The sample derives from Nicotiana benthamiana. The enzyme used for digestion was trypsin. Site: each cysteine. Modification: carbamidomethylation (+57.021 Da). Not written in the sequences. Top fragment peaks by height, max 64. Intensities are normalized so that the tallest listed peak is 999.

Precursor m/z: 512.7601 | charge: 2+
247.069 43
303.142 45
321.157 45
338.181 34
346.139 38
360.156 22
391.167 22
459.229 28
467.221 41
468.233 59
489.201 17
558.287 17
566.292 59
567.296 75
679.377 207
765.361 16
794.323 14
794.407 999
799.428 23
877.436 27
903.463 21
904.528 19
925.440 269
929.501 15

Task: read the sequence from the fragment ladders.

The precursor m/z of 512.7601 at charge 2+ translates to a neutral mass of 1023.506 Da.

y ladder from the C-terminus, baseline water + proton = 19.018:
y2 338.181: +319.163 = possibly R + Y (order not shown)
y3 467.221: +129.040 = E
y4 566.292: +99.071 = V
y5 679.377: +113.085 = L/I
y6 794.407: +115.030 = D
y7 925.440: +131.033 = M
Beyond the last y ion, up to the whole peptide (MH+): 99.07 = V

Starting from a proton (1.007), the b series reads from the N-terminus:
b? 346.139: +345.132 = a gap of unknown composition
b? 459.229: +113.090 = L/I
b? 558.287: +99.058 = V
Beyond the last b ion, up to the whole peptide (MH+, less water): 448.22 = a gap of unknown composition

So far the sequence reads VMDLVE<gap 319.163>, with masses in place of the unread parts. Read L as L or I.

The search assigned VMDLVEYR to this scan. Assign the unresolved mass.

The gap of 319.163 is YR, calculated 319.164.
The peptide's calculated mass is 1023.506 Da.

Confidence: 99%
Fragment annotation: y(2)-NH3 = 321.157, y(2) = 338.181, b(3) = 346.139, int(MDL) = 360.156, b(4) = 459.229, y(3) = 467.221, b(5) = 558.287, y(4) = 566.292, y(5) = 679.377, y(6) = 794.407, y(7) = 925.440